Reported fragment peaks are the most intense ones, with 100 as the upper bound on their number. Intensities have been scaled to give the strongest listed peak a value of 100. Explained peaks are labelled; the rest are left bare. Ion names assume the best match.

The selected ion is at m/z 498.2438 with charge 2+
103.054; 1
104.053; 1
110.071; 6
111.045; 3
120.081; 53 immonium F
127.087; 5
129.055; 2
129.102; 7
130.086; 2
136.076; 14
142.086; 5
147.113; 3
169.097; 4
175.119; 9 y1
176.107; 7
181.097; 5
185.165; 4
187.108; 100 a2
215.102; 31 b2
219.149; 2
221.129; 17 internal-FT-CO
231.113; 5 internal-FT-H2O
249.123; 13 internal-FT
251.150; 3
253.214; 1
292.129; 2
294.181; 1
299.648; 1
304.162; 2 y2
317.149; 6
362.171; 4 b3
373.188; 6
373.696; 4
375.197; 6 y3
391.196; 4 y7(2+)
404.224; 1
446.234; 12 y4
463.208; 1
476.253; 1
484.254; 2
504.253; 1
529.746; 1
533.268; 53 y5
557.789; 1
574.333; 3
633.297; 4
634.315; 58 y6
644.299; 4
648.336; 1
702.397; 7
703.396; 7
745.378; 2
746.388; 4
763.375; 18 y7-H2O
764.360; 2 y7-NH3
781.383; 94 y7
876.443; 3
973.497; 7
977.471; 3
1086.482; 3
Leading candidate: DVFTSAAER
Estimated probability: 0.99
Mods: none; Chemical formula: C42H66N12O16; Theoretical neutral mass: 994.4720 Da; Precursor error: +1.1 ppm; Cleavages seen: 7 of 8; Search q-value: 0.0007; Organism: Nematostella vectensis; Order not fixed by the main ion series: D1-V2

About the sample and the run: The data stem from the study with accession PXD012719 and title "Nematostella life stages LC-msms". Taxonomy: Nematostella vectensis. The protein sample was treated with trypsin for digestion. Data acquired on Q Exactive. Fragment peaks have been charge-reduced to 1+ wherever their charge could be determined.